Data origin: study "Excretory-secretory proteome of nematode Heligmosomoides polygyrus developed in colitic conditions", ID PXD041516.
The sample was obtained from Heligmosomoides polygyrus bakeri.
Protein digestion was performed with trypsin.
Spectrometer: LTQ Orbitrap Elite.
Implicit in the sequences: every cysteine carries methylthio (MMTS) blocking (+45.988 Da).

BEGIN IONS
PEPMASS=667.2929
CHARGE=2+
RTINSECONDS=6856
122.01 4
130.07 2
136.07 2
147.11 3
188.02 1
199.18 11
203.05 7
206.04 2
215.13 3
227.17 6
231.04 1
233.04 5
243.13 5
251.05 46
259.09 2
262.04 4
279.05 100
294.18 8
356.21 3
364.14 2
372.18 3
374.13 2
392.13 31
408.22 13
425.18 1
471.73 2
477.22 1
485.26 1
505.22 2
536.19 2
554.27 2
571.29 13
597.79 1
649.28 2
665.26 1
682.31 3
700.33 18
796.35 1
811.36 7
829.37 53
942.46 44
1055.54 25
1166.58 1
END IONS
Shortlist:
* CELLEEYNFK (prob. 99%)
Formula: C59H88N12O19S2
Calculated mass: 1332.5730 Da
Error: -1.3 ppm
Share of listed intensity explained: 88%
Backbone bonds with an ion: 7 of 9
Protein match: Novel secreted protein 16 (nsp-16, G3C8V7)
Residues: 32-41
Organism: Heligmosomoides polygyrus
Observed mass: 1332.571 Da
Order taken from the database: C1-E2, Y7-N8
Peaks accounted for: 122.01 (a1), 136.07 (imm(Y)), 147.11 (y1), 199.18 (int(LL-CO)), 227.17 (int(LL)), 243.13 (int(EL)), 251.05 (a2), 259.09 (int(EE)), 279.05 (b2), 294.18 (y2), 372.18 (int(LEE)), 392.13 (b3), 425.18 (int(YNF)), 471.73 (y7^2), 477.22 (a4), 485.26 (int(ELLE)), 505.22 (b4), 536.19 (int(EEYN)), 571.29 (y4), 700.33 (y5), 811.36 (y6-H2O), 829.37 (y6), 942.46 (y7), 1055.54 (y8), 1166.58 (y9-H2O)